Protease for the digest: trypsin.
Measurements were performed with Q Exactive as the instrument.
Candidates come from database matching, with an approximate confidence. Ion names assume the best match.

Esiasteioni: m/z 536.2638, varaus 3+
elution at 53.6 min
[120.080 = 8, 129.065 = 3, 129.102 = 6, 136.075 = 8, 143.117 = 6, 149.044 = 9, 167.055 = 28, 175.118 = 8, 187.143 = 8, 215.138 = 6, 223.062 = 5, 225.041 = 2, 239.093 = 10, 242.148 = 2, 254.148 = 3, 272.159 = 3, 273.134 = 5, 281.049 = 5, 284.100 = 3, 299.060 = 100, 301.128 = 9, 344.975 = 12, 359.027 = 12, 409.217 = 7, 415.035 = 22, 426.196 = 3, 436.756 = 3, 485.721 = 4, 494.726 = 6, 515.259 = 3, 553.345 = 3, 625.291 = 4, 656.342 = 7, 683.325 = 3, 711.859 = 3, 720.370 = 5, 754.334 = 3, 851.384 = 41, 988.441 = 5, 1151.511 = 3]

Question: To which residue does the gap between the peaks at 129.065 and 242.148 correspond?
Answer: Observed 113.083, residue mass 113.084, matched to leucine or isoleucine (L/I).

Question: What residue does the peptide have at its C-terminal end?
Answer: R, that is, arginine.

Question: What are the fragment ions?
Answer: 175.118 [y1 +R] | 409.217 [y3 +SF] | 625.291 [y5 +TD] | 754.334 [y6 +E] | 851.384 [y7 +P] | 426.196 [y7++] | 988.441 [y8 +H] | 494.726 [y8++] | 1151.511 [y9 +Y] | 683.325 [y11++ +TL] | 129.065 [b2 +AG] | 242.148 [b3 +I] | 485.721 [y8-H2O++] | 254.148 [GIT-H2O internal] | 272.159 [GIT internal] | 515.259 [TLYH internal] | 120.080 [F immonium] | 136.075 [Y immonium]

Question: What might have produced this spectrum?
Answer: AGITLYHPETDSFR (prob. 0.99)

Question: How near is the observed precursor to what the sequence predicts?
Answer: The mass error is -5.7 ppm, as the calculated m/z is 536.2669.

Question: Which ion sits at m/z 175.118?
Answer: It is y1 at m/z 175.118: the last residue (R), charge 1+.

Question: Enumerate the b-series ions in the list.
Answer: b2 and b3.